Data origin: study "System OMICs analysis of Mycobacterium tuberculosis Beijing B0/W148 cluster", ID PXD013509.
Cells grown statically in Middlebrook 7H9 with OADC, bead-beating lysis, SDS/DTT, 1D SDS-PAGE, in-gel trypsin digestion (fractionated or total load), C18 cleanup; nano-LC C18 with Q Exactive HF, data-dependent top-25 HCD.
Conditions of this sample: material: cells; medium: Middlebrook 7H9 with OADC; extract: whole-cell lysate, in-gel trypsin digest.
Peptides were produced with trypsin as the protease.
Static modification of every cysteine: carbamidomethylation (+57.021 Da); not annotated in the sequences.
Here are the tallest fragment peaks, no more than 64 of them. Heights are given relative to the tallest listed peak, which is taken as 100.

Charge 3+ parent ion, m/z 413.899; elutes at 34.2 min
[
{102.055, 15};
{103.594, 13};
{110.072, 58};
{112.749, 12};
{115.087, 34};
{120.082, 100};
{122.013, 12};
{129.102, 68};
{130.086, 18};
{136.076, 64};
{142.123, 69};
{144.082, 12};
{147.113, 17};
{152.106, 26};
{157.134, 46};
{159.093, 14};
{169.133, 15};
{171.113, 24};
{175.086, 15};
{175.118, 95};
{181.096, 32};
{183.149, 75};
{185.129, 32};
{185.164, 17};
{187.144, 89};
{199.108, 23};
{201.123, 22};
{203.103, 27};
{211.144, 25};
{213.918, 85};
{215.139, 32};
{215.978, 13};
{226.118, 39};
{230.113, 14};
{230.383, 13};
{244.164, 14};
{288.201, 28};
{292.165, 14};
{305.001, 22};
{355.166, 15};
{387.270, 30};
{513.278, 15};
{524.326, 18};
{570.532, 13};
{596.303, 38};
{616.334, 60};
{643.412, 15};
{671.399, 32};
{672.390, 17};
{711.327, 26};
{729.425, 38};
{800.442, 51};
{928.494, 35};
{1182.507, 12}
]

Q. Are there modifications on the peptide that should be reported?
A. No modifications to list.

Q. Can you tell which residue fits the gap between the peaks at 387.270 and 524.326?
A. A residue mass of 137.059, that of histidine (H), matches the observed gap of 137.056.

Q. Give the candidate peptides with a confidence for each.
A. LTPQEFHVLR (confidence 0.99)

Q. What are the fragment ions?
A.
102.055 imm. E
110.072 imm. H
120.082 imm. F
175.118 y1
187.144 a2
215.139 b2
288.201 y2
387.270 y3
513.278 y8^2
524.326 y4
671.399 y5
800.442 y6
928.494 y7

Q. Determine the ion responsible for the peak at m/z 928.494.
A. The annotation at m/z 928.494 is y7, which stands for the last 7 residues (QEFHVLR), charge 1+.

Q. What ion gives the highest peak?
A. Ion: imm. F. m/z: 120.082. Corresponds to the immonium ion of phenylalanine.